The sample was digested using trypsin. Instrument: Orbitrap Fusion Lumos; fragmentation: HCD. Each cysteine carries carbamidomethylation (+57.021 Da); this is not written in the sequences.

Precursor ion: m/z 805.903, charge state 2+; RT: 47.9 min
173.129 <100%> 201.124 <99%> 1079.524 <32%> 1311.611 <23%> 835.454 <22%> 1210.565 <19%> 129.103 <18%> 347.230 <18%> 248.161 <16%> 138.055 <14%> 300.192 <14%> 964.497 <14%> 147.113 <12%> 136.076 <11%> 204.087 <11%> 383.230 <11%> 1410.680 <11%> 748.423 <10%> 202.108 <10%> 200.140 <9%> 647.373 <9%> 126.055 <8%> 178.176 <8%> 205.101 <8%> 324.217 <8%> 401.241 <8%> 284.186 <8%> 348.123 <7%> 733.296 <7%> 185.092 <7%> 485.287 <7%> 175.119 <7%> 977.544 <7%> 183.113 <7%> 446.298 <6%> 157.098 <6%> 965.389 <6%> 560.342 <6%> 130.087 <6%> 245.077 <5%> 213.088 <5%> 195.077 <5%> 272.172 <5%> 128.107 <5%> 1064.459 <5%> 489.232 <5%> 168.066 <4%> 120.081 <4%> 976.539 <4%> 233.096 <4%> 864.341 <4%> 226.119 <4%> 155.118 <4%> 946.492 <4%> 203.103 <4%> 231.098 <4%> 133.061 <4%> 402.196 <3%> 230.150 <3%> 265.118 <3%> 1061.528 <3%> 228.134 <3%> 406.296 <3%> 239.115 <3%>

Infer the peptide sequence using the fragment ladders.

The uncharged mass of the precursor at m/z 805.903 (2+) is 1609.791 Da.

y ions, from the C-terminus, starting at water plus a proton (19.018):
y1 147.113: +128.095 = K
y2 248.161: +101.048 = T
y3 347.230: +99.069 = V
y4 446.298: +99.068 = V
y5 560.342: +114.044 = N
y6 647.373: +87.031 = S
y7 748.423: +101.050 = T
y8 835.454: +87.031 = S
y9 964.497: +129.043 = E
y10 1079.524: +115.027 = D
y11 1210.565: +131.041 = M
y12 1311.611: +101.046 = T
y13 1410.680: +99.069 = V
Remaining mass between the last y ion and MH+: 200.12 = perhaps L/I + S, or T + V (order unknown)

b-ion ladder, read starting at the N-terminus, from a single proton (1.007):
b2 201.124: +200.117 = perhaps L/I + S, or T + V (order unknown)
b3 300.192: +99.068 = V
b4 401.241: +101.049 = T

Result: {200.117}VTMDESTSNVVTK, incomplete where a mass is shown.

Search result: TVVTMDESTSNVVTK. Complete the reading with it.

Gap 200.117 -> TV (200.116)
Peptide mass: 1609.787 Da (calculated).

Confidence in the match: 99%
Ion assignments: 147.113 y1 | 248.161 y2 | 347.230 y3 | 446.298 y4 | 560.342 y5 | 647.373 y6 | 748.423 y7 | 835.454 y8 | 964.497 y9 | 1079.524 y10 | 1210.565 y11 | 1311.611 y12 | 1410.680 y13 | 201.124 b2 | 300.192 b3 | 401.241 b4 | 129.103 y1-18 | 130.087 y1-17 | 230.150 y2-18 | 946.492 y9-18 | 183.113 b2-18 | 383.230 b4-18 | 173.129 a2 | 205.101 int. TM-28 | 233.096 int. TM | 245.077 int. DE | 348.123 int. TMD | 402.196 int. TSNV